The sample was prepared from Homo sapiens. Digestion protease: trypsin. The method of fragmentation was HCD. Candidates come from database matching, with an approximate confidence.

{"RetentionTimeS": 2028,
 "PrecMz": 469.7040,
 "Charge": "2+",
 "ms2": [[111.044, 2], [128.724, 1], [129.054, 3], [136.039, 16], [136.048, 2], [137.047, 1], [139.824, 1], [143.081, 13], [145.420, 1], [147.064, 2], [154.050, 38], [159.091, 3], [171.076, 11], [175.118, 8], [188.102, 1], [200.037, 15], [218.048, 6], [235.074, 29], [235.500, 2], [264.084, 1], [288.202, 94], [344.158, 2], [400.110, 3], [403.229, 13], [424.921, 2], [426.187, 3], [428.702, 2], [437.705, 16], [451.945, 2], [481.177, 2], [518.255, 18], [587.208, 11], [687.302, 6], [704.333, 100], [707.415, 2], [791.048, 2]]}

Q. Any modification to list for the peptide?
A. Yes, the peptide has oxidation on M2.

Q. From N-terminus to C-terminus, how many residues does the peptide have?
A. 7 residues long.

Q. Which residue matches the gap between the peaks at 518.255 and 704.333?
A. Between the peaks lies a gap of 186.078, matching tryptophan (W), for which the residue mass is 186.079.

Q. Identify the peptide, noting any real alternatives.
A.
#1 SM(ox)WDDIR (almost certain)

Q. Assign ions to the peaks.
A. W immonium at 159.09, b2-CH4SO at 171.08, y1 at 175.12, b2 at 235.07, y2 at 288.20, y5-NH3^2 at 344.16, y3 at 403.23, y6^2 at 426.19, parent-CH4SO^2 at 437.71, y4 at 518.26, b5-CH4SO at 587.21, y5-NH3 at 687.30, y5 at 704.33

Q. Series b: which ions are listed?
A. b2.

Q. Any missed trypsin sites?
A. None.